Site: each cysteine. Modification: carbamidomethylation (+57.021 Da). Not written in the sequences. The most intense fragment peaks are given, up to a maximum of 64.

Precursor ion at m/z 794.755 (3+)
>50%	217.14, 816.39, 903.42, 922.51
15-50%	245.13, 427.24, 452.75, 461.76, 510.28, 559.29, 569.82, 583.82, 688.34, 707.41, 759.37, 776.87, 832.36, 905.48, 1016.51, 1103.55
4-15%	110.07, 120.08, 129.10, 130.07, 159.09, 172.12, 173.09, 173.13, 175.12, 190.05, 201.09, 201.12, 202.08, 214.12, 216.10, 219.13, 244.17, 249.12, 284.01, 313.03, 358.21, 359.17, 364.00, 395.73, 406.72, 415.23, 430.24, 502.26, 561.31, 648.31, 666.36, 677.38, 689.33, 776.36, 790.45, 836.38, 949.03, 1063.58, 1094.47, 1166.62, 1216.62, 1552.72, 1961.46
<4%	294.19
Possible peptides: {"PPVLTAQTNPFLSLSGAEGSGGGPK": "confident"}
Cleavages seen: 15 of 24
Protein match: Protein AF-17 (MLLT6, P55198)
Location: 1054-1078
Species: Homo sapiens
Observed mass: 2381.243 Da
Residues the ladder does not order: P1-V3, L4-Q7, T8-N9, P10-F11, P24-K25
Ions assigned: Imm-F at 120.08, y1-H2O at 129.10, int(TA) at 173.09, int(LS-CO) at 173.13, int(AE) at 201.09, int(LS) at 201.12, int(GSG) at 202.08, int(TN) at 216.10, int(PF-CO) at 217.14, y2 at 244.17, int(PF) at 245.13, b3 at 294.19, y4 at 358.21, int(NPF) at 359.17, y5 at 415.23, y6 at 502.26, y7 at 559.29, y8 at 688.34, b7 at 707.41, y9 at 759.37, b8-H2O at 790.45, y10 at 816.39, y11 at 903.42, b9-NH3 at 905.48, b9 at 922.51, y12 at 1016.51, y13 at 1103.55, b11 at 1166.62, y14 at 1216.62

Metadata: Sample from Homo sapiens. Method used for fragmentation: HCD.